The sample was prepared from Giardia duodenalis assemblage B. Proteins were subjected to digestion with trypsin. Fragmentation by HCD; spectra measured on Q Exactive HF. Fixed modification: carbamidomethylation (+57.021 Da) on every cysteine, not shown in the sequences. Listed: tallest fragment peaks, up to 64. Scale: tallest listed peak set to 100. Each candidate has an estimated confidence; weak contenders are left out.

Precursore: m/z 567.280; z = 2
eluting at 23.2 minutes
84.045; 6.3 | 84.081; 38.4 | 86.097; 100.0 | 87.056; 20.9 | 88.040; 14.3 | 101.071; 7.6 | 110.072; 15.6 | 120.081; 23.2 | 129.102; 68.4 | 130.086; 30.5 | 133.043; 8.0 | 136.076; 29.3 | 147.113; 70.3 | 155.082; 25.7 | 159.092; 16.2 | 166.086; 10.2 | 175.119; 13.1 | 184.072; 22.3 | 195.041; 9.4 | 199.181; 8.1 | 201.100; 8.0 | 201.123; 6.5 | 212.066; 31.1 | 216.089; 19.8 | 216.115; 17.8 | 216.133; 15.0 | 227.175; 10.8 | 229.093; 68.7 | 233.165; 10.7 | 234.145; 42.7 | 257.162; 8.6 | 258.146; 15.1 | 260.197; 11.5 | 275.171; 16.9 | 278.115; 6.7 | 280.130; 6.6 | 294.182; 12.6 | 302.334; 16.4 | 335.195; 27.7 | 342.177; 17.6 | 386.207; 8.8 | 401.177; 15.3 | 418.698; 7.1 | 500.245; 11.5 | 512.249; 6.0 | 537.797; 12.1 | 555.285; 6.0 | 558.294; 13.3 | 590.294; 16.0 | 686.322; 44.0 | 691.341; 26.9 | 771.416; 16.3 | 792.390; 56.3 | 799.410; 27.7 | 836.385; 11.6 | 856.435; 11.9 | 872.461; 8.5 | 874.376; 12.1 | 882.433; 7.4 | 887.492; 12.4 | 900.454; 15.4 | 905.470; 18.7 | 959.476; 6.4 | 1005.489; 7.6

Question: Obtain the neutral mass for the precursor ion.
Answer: 1132.545 Da, from (m/z − 1.00728) × 2.

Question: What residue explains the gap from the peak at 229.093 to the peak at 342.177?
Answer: They sit 113.084 apart, and that matches leucine or isoleucine (L/I) (residue mass 113.084).

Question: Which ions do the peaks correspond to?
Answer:
84.045: immonium E-18
84.081: immonium K-17
86.097: immonium L/I
87.056: a1
101.071: immonium Q
129.102: y1-18
130.086: y1-17
147.113: y1
159.092: immonium W
201.100: a2
212.066: b2-17
229.093: b2
257.162: y2-18
258.146: y2-17
275.171: y2
342.177: b3
386.207: y3-18
590.294: y4
691.341: y5
792.390: y6
905.470: y7

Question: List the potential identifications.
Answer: NNITTWEQK
Posterior probability: 90%
Lower-ranked matches: none in contention
Further peaks fit a co-eluting peptide: REDVWITSK, charge 2, m/z 567.30; its peaks: y2 234.145, y3 335.195, b3 401.177, b4 500.245, b5 686.322, b6 799.410, b7 900.454